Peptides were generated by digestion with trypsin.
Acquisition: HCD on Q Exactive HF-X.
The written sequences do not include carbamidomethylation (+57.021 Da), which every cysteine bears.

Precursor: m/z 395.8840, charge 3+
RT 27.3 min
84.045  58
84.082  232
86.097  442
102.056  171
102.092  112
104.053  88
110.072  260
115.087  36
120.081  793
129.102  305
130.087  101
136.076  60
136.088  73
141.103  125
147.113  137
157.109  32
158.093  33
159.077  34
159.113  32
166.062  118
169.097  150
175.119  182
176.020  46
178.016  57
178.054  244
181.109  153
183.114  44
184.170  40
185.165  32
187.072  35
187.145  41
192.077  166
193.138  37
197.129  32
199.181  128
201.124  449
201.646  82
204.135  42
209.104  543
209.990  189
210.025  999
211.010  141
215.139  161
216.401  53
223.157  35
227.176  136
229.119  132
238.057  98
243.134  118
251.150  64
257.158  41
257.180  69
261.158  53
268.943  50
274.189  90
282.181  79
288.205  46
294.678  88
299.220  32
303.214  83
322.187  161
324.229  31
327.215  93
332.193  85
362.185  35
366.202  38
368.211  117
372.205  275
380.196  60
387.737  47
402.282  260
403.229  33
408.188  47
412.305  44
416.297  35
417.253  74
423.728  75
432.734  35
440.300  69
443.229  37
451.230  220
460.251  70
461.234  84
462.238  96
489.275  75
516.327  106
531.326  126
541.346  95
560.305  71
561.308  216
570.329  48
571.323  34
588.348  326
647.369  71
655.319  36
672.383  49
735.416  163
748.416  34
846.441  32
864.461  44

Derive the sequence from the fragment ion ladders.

The precursor ion (m/z 395.8840, charge 3+) has a neutral mass of 1184.630 Da.

y ladder from the C-terminus, baseline water + proton = 19.018:
y1 147.113: +128.095 = K
y2 303.214: +156.101 = R
y3 402.282: +99.068 = V
y4 531.326: +129.044 = E
y5 588.348: +57.022 = G
y6 735.416: +147.068 = F
y7 864.461: +129.045 = E
Subtract the last y ion from the whole peptide (MH+): 321.18 = an unread stretch

b series, read from the N-terminus, beginning at a proton (1.007):
b2 209.104: +208.097 = a gap that may be A + H (this step gives no order)
b3 322.187: +113.083 = L/I
b4 451.230: +129.043 = E
b6 655.319: +204.089 = a gap that may be F + G (this step gives no order)

These steps get as far as [gap 208.097]LEFGEVRK, leaving the gaps open. L = Leu or Ile.

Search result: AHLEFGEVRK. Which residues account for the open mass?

208.097: AH, 208.096 by calculation
The peptide's calculated mass is 1184.630 Da.

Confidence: 99%
Marked peaks: 147.113 [y1], 303.214 [y2], 402.282 [y3], 201.646 [y3^2+], 531.326 [y4], 588.348 [y5], 294.678 [y5^2+], 735.416 [y6], 368.211 [y6^2+], 864.461 [y7], 432.734 [y7^2+], 489.275 [y8^2+], 372.205 [y9^3+], 209.104 [b2], 322.187 [b3], 451.230 [b4], 655.319 [b6], 129.102 [y1-H2O], 130.087 [y1-NH3], 257.158 [y4-H2O^2+], 571.323 [y5-NH3], 846.441 [y7-H2O], 423.728 [y7-H2O^2+], 181.109 [a2], 362.185 [int(HLE-H2O)], 380.196 [int(HLE)], 84.045 [imm(E-H2O)], 84.082 [imm(K-NH3)], 86.097 [imm(L/I)], 102.056 [imm(E)], 110.072 [imm(H)], 120.081 [imm(F)]
Likely co-fragmented peptide: RGLITMVNKR/3 at m/z 396.57, with 175.119 [y1], 327.215 [b3], 440.300 [b4], 516.327 [y4], 541.346 [b5], 647.369 [y5], 672.383 [b6], 748.416 [y6]